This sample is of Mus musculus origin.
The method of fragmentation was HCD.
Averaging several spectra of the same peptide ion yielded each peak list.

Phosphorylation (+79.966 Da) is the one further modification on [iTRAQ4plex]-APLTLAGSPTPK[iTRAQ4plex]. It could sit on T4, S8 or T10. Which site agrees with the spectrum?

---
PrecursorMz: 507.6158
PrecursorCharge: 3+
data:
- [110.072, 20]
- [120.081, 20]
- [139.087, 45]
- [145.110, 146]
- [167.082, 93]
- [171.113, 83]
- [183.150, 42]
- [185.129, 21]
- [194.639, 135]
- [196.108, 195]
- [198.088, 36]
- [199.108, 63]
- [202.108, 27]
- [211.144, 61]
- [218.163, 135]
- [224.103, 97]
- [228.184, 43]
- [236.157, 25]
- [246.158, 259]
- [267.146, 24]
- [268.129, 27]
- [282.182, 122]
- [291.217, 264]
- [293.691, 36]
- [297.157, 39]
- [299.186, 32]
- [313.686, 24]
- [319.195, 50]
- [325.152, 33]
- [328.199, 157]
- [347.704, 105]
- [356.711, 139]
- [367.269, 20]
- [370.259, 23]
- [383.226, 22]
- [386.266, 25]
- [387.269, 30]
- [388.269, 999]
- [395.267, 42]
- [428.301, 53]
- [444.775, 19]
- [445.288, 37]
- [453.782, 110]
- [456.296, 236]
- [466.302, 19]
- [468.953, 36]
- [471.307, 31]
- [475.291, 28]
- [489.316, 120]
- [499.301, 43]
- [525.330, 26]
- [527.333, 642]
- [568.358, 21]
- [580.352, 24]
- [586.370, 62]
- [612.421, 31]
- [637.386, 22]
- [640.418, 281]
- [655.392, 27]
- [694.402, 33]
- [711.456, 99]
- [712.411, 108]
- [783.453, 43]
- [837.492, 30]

The assignment to S8 agrees with y4^2 at 293.691, y3 at 489.316 and y4 at 586.370, while the assignment to T10 does not. Take b4 at 527.333, b5 at 640.418 and b6 at 711.456: this evidence fits S8 and not T4. The modified site is S8, giving [iTRAQ4plex]-APLTLAGS[Phospho]PTPK[iTRAQ4plex].

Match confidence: 99%
Peak annotations:
  145.11 whole tag
  171.11 int. PT-CO
  183.15 int. PL-CO
  185.13 int. LA
  194.64 y2^2
  199.11 int. PT
  211.14 int. PL
  236.16 y3-H2O^2
  291.22 y1
  293.69 y4^2
  328.20 y5-H3PO4^2
  356.71 y6-H3PO4^2
  370.26 y2-H2O
  388.27 y2
  471.31 y3-H2O
  489.32 y3
  527.33 b4
  568.36 y4-H2O
  586.37 y4
  612.42 a5
  640.42 b5
  655.39 y5-H3PO4
  711.46 b6
  712.41 y6-H3PO4
  783.45 y7-H3PO4
  837.49 b8-H3PO4